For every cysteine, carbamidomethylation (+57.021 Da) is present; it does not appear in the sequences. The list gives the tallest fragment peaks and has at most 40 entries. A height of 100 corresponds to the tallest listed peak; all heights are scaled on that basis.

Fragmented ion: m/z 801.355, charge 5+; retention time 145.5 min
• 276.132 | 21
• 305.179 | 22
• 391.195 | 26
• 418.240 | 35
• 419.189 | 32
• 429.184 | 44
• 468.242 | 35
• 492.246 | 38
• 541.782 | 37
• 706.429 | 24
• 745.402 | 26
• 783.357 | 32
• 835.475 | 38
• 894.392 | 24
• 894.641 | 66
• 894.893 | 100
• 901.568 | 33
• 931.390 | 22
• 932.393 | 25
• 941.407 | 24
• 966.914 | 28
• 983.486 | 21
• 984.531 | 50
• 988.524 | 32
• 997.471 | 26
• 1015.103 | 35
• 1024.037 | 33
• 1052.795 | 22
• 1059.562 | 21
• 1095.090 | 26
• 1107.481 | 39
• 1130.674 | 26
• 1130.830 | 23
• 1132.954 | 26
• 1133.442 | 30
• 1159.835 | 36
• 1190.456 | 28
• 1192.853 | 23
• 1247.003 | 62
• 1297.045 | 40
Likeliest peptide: NGAWPSAYLSVQHVIDCGDAGTCHGGDHTGVWEYASK
Estimated probability: 0.90
Chemical formula: C173H248N50O57S2
Matched intensity: 33%
Cleavages seen: 13 of 36
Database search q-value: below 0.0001
Neutral mass: 4001.739 Da
Order taken from the database: N1-W4, A7-Y8, S10-V14, C17-D19, G21-V31, W32-E33, A35-K37
Peaks accounted for: y3 at 305.179 | int(PSAY) at 419.189 | b4 at 429.184 | y4 at 468.242 | y6 at 783.357 | y17²⁺ at 931.390 | y18²⁺ at 966.914 | y28³⁺ at 1015.103 | y29³⁺ at 1052.795 | y31³⁺ at 1130.830 | y21²⁺ at 1132.954 | y32³⁺ at 1159.835 | y22²⁺ at 1190.456 | y23²⁺ at 1247.003

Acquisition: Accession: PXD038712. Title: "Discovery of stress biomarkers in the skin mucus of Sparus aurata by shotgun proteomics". Organism(s): Sparus aurata. The sample: material: skin mucus; treatment: hypoxia. Digest: trypsin. Recorded on Q Exactive.